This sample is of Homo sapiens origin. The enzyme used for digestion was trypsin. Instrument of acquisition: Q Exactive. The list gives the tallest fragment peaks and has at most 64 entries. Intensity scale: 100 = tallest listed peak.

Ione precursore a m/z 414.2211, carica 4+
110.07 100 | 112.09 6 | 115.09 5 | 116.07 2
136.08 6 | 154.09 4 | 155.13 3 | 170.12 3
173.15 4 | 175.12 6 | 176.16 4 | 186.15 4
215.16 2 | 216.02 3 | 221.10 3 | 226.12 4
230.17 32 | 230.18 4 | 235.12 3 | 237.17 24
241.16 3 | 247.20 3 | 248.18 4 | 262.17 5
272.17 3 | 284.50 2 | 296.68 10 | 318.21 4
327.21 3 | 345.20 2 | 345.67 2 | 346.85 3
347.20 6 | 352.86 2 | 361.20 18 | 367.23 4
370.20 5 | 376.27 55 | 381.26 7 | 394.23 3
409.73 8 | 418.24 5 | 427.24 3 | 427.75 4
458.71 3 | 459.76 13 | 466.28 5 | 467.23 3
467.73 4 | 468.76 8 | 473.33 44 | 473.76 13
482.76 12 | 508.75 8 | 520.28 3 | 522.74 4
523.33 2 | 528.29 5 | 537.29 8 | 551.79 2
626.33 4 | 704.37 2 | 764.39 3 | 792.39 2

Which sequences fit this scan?
(tmt)-HRS(ph)EPQHPK(tmt), probability 99%

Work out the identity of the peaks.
{"110.07": "immonium H", "376.27": "y(1)", "473.33": "y(2)", "230.17": "whole tag", "237.17": "y(2)++", "361.20": "b(4)-H3PO4++", "473.76": "b(6)-H3PO4++", "296.68": "b(3)-H3PO4++", "409.73": "b(5)-H3PO4++", "112.09": "immonium R-NH3", "262.17": "b(2)++", "522.74": "b(6)++", "367.23": "b(1)", "226.12": "int PQ", "458.71": "b(5)++", "235.12": "int HP", "523.33": "b(2)", "345.67": "b(3)++"}

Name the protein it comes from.
Pleckstrin homology domain-containing family A member 2 (PLEKHA2, Q9HB19), residues 399 to 407.

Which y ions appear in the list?
y1 and y2.

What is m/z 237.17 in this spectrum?
The identity of the m/z 237.17 peak is y(2)++: the last 2 residues (PK), charge 2+.